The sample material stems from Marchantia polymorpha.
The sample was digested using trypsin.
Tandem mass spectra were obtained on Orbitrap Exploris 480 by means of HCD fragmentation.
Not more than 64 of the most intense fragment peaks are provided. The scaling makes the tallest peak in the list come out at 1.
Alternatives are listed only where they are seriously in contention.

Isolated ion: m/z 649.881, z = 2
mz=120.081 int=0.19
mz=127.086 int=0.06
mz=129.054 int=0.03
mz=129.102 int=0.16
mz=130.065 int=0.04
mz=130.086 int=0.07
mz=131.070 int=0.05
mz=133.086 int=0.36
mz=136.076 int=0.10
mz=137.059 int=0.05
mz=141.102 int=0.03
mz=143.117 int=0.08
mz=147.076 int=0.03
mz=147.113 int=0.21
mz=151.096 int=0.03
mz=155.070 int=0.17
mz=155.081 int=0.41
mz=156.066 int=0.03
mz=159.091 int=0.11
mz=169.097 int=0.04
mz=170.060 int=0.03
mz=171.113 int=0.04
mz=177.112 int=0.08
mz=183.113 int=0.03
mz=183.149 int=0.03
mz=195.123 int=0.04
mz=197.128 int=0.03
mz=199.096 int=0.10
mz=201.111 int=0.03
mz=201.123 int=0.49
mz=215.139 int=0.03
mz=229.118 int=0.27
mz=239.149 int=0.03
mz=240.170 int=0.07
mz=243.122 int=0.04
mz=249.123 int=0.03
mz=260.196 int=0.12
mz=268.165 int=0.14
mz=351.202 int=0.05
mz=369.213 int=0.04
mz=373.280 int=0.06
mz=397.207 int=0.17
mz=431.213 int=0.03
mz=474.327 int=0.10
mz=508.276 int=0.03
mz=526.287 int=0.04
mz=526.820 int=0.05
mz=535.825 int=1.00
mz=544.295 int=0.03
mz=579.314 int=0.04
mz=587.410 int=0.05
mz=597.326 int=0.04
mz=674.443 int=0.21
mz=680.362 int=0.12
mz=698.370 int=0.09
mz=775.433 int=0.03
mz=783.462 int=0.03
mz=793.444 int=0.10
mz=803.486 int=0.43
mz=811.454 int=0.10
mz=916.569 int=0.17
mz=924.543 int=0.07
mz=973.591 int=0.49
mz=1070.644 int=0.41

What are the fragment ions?
147.113 (y1+ +K), 260.196 (y2+ +L), 373.280 (y3+ +L), 474.327 (y4+ +T), 587.410 (y5+ +L), 674.443 (y6+ +S), 803.486 (y7+ +E), 916.569 (y8+ +I), 973.591 (y9+ +G), 1070.644 (y10+ +P), 535.825 (y10++), 229.118 (b2+ +VE), 129.102 (y1-H2O+), 130.086 (y1-NH3+), 526.820 (y10-H2O++), 201.123 (a2+), 127.086 (internal PG-CO), 143.117 (internal GI-CO), 155.081 (internal PG), 171.113 (internal GI), 197.128 (internal LT-H2O), 215.139 (internal LT), 268.165 (internal PGI), 397.207 (internal EPGI), 431.213 (internal ESLT), 597.326 (internal PGIESL)

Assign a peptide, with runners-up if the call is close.
VEPGIESLTLLK - almost certain